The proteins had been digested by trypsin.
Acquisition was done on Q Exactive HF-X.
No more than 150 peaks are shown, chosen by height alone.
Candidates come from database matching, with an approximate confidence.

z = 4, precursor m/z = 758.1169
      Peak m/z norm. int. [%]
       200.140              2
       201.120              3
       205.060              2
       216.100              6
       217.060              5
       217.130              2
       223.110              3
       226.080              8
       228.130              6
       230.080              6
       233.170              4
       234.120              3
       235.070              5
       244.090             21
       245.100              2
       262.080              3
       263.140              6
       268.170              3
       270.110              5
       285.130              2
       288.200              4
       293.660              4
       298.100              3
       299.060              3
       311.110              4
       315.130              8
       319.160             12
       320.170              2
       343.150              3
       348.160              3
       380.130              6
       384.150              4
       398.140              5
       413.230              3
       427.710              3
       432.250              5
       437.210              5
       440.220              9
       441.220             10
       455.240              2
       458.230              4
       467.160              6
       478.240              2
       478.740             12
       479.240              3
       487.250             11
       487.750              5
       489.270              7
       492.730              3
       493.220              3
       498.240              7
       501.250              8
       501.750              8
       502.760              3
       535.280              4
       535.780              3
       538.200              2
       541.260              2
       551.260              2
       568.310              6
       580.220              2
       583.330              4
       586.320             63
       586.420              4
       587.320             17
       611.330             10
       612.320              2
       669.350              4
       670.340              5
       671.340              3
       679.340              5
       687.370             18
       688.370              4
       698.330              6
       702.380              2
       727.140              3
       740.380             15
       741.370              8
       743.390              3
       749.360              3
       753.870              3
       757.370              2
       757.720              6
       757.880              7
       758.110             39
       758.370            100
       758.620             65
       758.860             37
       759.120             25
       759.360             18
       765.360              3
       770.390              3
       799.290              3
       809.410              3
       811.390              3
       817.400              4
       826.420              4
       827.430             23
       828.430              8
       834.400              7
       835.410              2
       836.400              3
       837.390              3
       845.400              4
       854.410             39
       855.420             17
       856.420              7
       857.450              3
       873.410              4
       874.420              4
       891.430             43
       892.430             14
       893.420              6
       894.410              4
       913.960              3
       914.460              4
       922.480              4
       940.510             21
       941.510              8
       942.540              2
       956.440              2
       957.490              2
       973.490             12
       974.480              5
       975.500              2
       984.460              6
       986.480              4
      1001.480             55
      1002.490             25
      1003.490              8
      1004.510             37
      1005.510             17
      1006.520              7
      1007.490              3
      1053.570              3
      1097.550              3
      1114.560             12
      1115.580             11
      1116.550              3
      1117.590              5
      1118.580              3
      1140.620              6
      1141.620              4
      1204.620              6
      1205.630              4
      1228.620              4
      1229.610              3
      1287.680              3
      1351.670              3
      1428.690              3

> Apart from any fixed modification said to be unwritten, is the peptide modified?
The answer is yes: oxidation on M16 and oxidation on M21.

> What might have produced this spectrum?
GVFHGIENFINEASYM(ox)SILGM(ox)TPGLGDK
Confidence: 0.99

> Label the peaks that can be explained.
mz,ion
293.660,y6++
315.130,internal NEA
319.160,y3
348.160,internal M(ox)SI
380.130,internal SYM(ox)-H2O
398.140,internal SYM(ox)
413.230,a4
427.710,b8++
432.250,y4
437.210,y9-H2O++
441.220,b4
455.240,internal FHGI
489.270,y5
492.730,b9-NH3++
498.240,b5
501.250,b9++
501.750,b9++ iso1
502.760,y10++
568.310,y6-H2O
586.320,y6
587.320,y6 iso1
611.330,b6
669.350,y7-H2O
670.340,y7-NH3
671.340,y7-NH3 iso1
679.340,b12++
687.370,y7
688.370,y7 iso1
740.380,b7
749.360,b14-H2O++
753.870,p-NH3++++
758.110,p++++
826.420,a8
827.430,y9-CH4SO
828.430,y9-CH4SO iso1
834.400,y8
835.410,y8 iso1
836.400,b8-H2O
837.390,b8-NH3
854.410,b8
855.420,b8 iso1
856.420,b8 iso2
873.410,y9-H2O
874.420,y9-H2O iso1
891.430,y9
892.430,y9 iso1
940.510,y10-CH4SO
941.510,y10-CH4SO iso1
973.490,a9
984.460,b9-NH3
986.480,y10-H2O
1001.480,b9
1002.490,b9 iso1
1003.490,b9 iso2
1004.510,y10
1005.510,y10 iso1
1006.520,y10 iso2
1097.550,b10-NH3
1114.560,b10
1117.590,y11
1140.620,y12-CH4SO
1141.620,y12-CH4SO iso1
1204.620,y12
1205.630,y12 iso1
1228.620,b11
1351.670,y13
1428.690,b13

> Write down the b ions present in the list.
b4, b5, b6, b7, b8, b9, b10, b11, b12 and b13.

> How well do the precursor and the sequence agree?
Calculation gives m/z 758.1150, hence an error of +2.5 ppm.

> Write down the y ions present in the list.
y3, y4, y5, y6, y7, y8, y9, y10, y11, y12 and y13.